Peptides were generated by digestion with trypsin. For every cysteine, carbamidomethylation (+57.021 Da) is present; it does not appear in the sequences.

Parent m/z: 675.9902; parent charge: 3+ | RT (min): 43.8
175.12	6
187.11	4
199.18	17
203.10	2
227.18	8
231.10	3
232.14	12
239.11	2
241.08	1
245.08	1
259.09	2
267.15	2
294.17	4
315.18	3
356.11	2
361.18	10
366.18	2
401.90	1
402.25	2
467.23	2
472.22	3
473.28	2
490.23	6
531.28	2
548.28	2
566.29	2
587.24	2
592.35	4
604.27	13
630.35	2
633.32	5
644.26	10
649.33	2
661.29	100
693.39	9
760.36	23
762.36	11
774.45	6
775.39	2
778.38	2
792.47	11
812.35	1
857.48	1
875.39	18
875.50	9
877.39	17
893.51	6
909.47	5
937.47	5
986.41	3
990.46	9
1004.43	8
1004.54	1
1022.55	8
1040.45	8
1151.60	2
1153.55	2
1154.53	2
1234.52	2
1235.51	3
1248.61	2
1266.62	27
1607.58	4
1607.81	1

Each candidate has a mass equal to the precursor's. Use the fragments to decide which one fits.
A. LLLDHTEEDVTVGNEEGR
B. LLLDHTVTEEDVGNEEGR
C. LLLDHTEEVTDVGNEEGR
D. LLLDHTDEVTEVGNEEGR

Selected: B, LLLDHTVTEEDVGNEEGR.

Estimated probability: 90%
Explained peaks: y1 175.12, y2 232.14, y3 361.18, y4 490.23, y5 604.27, y6 661.29, y7 760.36, y8 875.39, y9 1004.43, y11 1234.52, b2 227.18, b5 592.35, b6 693.39, b7 792.47, b8 893.51, b9 1022.55, b10 1151.60, b11 1266.62, y4-H2O 472.22, y5-NH3 587.24, y6-NH3 644.26, b7-H2O 774.45, b8-H2O 875.50, b9-H2O 1004.54, b11-H2O 1248.61, a2 199.18, internal TE-CO 203.10, internal TE 231.10, internal HT 239.11, internal EE-H2O 241.08, internal ED 245.08, internal EE 259.09, internal LDH 366.18, internal LDHT 467.23